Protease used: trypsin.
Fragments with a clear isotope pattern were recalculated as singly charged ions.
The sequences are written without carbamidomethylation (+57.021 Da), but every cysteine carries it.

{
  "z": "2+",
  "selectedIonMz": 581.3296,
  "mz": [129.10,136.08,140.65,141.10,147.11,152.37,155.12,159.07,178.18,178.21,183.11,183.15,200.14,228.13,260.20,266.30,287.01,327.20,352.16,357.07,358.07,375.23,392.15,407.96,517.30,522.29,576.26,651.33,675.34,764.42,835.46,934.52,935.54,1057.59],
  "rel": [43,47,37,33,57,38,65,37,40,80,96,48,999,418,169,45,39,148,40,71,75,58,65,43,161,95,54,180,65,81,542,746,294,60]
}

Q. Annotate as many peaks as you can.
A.
- 147.11: y1
- 260.20: y2
- 375.23: y3
- 522.29: y4
- 651.33: y5
- 764.42: y6
- 835.46: y7
- 934.52: y8
- 228.13: b2
- 327.20: b3
- 129.10: y1-H2O
- 200.14: a2
- 392.15: internal EFD

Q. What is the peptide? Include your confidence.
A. NIVAIEFDIK - very strong, 99%

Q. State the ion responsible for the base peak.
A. The signal at m/z 200.14 corresponds to a2, namely the first 2 residues (NI), charge 1+, minus CO.